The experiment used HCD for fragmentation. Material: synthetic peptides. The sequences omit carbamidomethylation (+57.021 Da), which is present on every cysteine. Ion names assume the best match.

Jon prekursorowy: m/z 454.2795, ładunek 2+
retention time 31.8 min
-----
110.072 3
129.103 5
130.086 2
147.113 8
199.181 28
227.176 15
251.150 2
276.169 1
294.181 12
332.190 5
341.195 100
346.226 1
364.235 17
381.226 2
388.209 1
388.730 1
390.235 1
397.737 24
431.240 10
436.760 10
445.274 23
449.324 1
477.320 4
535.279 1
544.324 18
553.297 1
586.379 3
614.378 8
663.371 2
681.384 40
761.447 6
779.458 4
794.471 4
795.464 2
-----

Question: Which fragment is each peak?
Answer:
147.113 y1 +K
294.181 y2 +F
431.240 y3 +H
544.324 y4 +L
681.384 y5 +H
341.195 y5²⁺
794.471 y6 +L
397.737 y6²⁺
227.176 b2 +LL
364.235 b3 +H
477.320 b4 +L
614.378 b5 +H
761.447 b6 +F
381.226 b6²⁺
129.103 y1-H2O
130.086 y1-NH3
276.169 y2-H2O
346.226 b3-H2O
199.181 a2
449.324 a4
586.379 a5
445.274 p-H2O²⁺
251.150 int LH
388.209 int HLH
535.279 int HLHF
110.072 H immonium

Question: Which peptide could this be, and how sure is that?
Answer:
#1 LLHLHFK: confident, 99%

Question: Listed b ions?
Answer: b2, b3, b4, b5 and b6.

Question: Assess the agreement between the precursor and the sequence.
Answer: +0.5 ppm, based on a calculated m/z of 454.2793.